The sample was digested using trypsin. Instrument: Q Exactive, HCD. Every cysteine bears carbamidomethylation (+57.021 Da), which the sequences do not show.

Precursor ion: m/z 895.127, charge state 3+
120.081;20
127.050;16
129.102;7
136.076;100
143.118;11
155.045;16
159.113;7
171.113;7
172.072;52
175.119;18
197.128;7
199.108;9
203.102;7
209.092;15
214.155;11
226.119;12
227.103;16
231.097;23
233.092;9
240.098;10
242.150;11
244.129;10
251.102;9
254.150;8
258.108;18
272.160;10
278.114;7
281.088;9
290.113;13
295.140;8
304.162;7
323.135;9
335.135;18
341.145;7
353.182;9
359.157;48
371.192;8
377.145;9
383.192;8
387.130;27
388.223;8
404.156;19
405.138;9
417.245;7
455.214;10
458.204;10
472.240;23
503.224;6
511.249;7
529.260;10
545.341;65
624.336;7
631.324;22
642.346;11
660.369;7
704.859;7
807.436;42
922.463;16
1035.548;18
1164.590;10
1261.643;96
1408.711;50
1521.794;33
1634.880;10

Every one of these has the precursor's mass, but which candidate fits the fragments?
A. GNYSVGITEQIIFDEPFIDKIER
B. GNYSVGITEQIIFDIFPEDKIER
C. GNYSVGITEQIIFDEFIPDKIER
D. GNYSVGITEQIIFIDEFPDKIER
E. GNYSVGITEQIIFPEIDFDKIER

Final answer: E, GNYSVGITEQIIFPEIDFDKIER.

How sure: almost certain, 99%
Interpreted peaks: 175.119 = y(1); 304.162 = y(2); 417.245 = y(3); 545.341 = y(4); 660.369 = y(5); 807.436 = y(6); 922.463 = y(7); 1035.548 = y(8); 1164.590 = y(9); 1261.643 = y(10); 631.324 = y(10)++; 1408.711 = y(11); 704.859 = y(11)++; 1521.794 = y(12); 1634.880 = y(13); 172.072 = b(2); 335.135 = b(3); 155.045 = b(2)-NH3; 404.156 = b(4)-H2O; 405.138 = b(4)-NH3; 503.224 = b(5)-H2O; 143.118 = int(GI-CO); 171.113 = int(GI); 199.108 = int(PE-CO); 203.102 = int(TE-CO); 209.092 = int(PE-H2O); 214.155 = int(QI-CO); 227.103 = int(PE); 231.097 = int(TE); 233.092 = int(YS-H2O); 240.098 = int(EQ-H2O); 242.150 = int(QI); 244.129 = int(DK); 251.102 = int(YS); 254.150 = int(GIT-H2O); 258.108 = int(EQ); 272.160 = int(GIT); 278.114 = int(NY); 341.145 = int(TEQ-H2O); 353.182 = int(EQI-H2O); 359.157 = int(TEQ); 371.192 = int(EQI); 455.214 = int(PEID); 472.240 = int(ITEQ); 120.081 = immonium F; 136.076 = immonium Y